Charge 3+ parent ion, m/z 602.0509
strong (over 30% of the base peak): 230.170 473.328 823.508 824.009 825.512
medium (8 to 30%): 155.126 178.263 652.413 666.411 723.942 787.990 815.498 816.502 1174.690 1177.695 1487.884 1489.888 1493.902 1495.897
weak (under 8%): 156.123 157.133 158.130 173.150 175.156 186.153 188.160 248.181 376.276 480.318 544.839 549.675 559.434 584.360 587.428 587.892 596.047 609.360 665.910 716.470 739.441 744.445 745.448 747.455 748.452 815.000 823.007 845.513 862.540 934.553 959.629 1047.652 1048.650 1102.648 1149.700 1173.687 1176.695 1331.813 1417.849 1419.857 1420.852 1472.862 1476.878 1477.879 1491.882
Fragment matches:
ion	m/z
y1 +K(tmt)	376.276
y2 +P	473.328
y4 +K(tmt)E	959.629
y4++	480.318
y5++ +E	544.839
y6++ +E	609.360
b1 +(tmt)-K(tmt)	587.428
b2 +E	716.470
b3 +E	845.513
b5 +K(tmt)E	1331.813
b5++	666.411
y3-H2O	584.360
a1	559.434
precursor-H2O+++	596.047
tag ion	230.170
Best candidate: (tmt)-K(tmt)EEK(tmt)EPK(tmt)
Certainty: near certain
Alternative assignments: -
Modified residues: a TMT 6/10/11-plex tag on the N-terminus, a TMT 6/10/11-plex tag on K1, a TMT 6/10/11-plex tag on K4 and a TMT 6/10/11-plex tag on K7 | Elemental formula: C70[13C]16H146N14[15N]4O22 | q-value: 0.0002 | Neutral mass: 1803.131 Da | Order not shown by the fragments: K4-E5

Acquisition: The sample is from Cricetulus griseus. The sample: tmt channels: CHO-K1-IgG cells, CHL-YN-IgG cells, lung tissue (triplicates); fraction: 12. The proteins had been digested by trypsin. Mass spectrometer Orbitrap Fusion Lumos, fragmentation HCD.